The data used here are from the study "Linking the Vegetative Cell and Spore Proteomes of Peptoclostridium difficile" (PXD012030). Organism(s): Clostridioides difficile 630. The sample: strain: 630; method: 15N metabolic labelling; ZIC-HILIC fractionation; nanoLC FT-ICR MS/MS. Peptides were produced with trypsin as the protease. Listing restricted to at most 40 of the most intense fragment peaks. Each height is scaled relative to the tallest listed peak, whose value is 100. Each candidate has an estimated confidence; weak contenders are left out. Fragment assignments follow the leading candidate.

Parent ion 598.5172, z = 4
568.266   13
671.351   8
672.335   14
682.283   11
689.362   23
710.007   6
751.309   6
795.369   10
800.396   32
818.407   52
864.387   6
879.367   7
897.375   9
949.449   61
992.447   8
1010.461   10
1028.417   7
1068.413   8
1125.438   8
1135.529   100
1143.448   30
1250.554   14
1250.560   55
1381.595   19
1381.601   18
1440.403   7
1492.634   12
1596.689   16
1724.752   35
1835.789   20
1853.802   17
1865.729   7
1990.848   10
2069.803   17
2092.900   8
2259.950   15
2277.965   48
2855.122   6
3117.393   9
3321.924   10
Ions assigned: y5 (689.36), y6 (818.41), y7 (949.45), y8 (1135.53), y8^2+ (568.27), y9 (1250.55), y10 (1381.60), y12 (1596.69), y14 (1724.75), y15 (1853.80), y16 (1990.85), y19 (2277.97), b8 (795.37), b10 (1010.46), y5-H2O (671.35), y5-NH3 (672.34), y6-H2O (800.40), y11-NH3 (1492.63), y15-H2O (1835.79), y19-H2O (2259.95), b9-H2O (864.39), b10-H2O (992.45)
Likeliest peptide: IGETHEGASQMDWMEQEKER
Conf.: confident
Lower-ranked matches: -
Elemental formula: C98H151N29O37S2
Theoretical neutral mass: 2390.0267 Da
Precursor error: +5.4 ppm
Share of listed intensity explained: 70%
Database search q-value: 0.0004
Source protein: Elongation factor G (fusA, Q18CF4)
Position in protein: 40-59
Organism: Clostridioides difficile
Precursor neutral mass: 2390.040 Da